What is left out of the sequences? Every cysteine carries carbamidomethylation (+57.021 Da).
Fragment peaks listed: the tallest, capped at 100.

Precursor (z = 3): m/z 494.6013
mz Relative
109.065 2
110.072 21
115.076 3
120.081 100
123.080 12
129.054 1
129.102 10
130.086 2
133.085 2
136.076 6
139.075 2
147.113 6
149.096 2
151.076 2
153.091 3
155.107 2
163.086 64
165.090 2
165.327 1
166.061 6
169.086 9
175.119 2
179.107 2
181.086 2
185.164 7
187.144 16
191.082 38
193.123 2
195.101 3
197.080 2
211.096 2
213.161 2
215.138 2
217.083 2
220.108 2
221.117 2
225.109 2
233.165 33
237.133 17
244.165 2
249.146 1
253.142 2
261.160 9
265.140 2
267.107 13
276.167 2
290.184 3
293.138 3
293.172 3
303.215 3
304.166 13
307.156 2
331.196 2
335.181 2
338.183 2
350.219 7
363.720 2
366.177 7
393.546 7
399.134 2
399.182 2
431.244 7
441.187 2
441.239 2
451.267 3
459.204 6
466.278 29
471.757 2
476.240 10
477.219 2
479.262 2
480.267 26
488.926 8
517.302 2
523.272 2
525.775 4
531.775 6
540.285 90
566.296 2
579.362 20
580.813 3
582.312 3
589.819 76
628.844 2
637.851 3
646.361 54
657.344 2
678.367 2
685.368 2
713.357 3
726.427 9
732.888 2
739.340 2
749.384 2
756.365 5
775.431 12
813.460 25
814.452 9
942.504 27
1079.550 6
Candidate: (+43.01)-FLVHESFLYRK
ID confidence: secure, 99%
Close rivals: none close
Calculated mass: 1480.7827 Da; Bond coverage: 10 of 10; Protein match: FLYWCH-type zinc finger-containing protein 1 (FLYWCH1, Q4VC44); Taxon: Homo sapiens; Order taken from the database: none
Explained peaks: 120.081 [Imm-F]; 589.819 [y(9)++]; 163.086 [a(1)]; 646.361 [y(10)++]; 191.082 [b(1)]; 233.165 [internal FL-CO]; 466.278 [y(3)]; 942.504 [y(7)]; 813.460 [y(6)]; 110.072 [Imm-H]; 579.362 [y(4)]; 237.133 [internal VH]; 304.166 [b(2)]; 267.107 [internal HE]; 129.102 [y(1)-H2O]; 261.160 [internal FL]; 726.427 [y(5)]; 488.926 [precursor-NH3+++]; 185.164 [internal LV-CO]; 431.244 [y(10)+++]; 350.219 [internal LVH]; 393.546 [y(9)+++]; 366.177 [internal VHE]; 531.775 [y(8)-NH3++]; 147.113 [y(1)]; 1079.550 [y(8)]; 136.076 [Imm-Y]; 756.365 [b(6)]; 290.184 [y(4)++]; 580.813 [y(9)-H2O++]; 637.851 [y(10)-NH3++]; 303.215 [y(2)]; 471.757 [y(7)++]; 363.720 [y(5)++]; 479.262 [internal LVHE]; 213.161 [internal LV]; 276.167 [a(2)]; 217.083 [internal ES]; 130.086 [y(1)-NH3]

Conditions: Sample organism: Homo sapiens. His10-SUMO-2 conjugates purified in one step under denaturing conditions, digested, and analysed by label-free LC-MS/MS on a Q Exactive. Recorded for this sample: strain: U2OS; treatment: hydroxyurea; time: 24 h; extract: His10-SUMO-2 conjugate purification (denaturing). The proteins underwent trypsin digestion. The fragments were produced by HCD.